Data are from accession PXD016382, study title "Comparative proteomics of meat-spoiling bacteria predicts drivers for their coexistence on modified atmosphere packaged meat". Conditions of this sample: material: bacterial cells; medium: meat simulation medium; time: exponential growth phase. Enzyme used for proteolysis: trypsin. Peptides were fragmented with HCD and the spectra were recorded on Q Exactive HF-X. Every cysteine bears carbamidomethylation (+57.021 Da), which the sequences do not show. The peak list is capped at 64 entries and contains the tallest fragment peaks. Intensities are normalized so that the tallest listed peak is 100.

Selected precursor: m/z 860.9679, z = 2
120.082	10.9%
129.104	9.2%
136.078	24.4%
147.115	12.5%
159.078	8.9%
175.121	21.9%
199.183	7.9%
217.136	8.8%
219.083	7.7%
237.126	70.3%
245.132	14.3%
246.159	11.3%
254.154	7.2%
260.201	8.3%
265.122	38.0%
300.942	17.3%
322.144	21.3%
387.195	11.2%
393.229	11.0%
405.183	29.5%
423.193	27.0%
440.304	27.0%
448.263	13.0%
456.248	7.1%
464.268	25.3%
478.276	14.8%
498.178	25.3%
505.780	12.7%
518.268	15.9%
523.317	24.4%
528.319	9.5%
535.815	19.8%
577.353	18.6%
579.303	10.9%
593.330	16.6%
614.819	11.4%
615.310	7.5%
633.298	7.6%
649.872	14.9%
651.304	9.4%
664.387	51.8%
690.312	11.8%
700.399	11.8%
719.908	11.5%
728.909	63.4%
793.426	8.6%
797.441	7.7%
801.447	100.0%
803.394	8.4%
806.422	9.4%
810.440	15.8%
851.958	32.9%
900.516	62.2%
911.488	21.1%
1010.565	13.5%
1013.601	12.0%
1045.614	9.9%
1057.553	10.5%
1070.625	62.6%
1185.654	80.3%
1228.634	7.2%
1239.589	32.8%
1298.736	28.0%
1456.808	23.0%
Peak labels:
175.121: y1+
246.159: y2+
393.229: y3+
464.268: y4+
577.353: y5+
664.387: y6+
801.447: y7+
900.516: y8+
1013.601: y9+
1070.625: y10+
535.815: y10++
1185.654: y11+
593.330: y11++
1298.736: y12+
649.872: y12++
700.399: y13++
1456.808: y14+
728.909: y14++
810.440: y15++
265.122: b2+
322.144: b3+
423.193: b4+
651.304: b6+
1057.553: b10+
719.908: y14-H2O++
405.183: b4-H2O+
518.268: b5-H2O+
633.298: b6-H2O+
690.312: b7-H2O+
237.126: a2+
851.958: precursor-H2O++
159.078: internal-GT
387.195: internal-GTID
120.082: immonium F
136.078: immonium Y
Proposed peptides:
  TYGTIDGLVHSIAFAR | 99%
Molecular formula: C78H121N21O23
Intensity explained: 73%
Cleavages seen: 15 of 15
Source protein: Enoyl-[acyl-carrier-protein] reductase [NADH] (fabI, A0AAW9JY40)
Residues: 80-95
Organism: Carnobacterium maltaromaticum
Measured neutral mass: 1719.921 Da
Order not shown by the fragments: none
Probably mixed in: RLGIPM[Oxidation]ENVMAIGDNFNDVSMLK, 3+, precursor 860.77. Ions: y1+ 147.115, y2+ 260.201, b4+ 440.304, y4+ 478.276, y7+ 806.422, b11+ 1228.634, y11+ 1239.589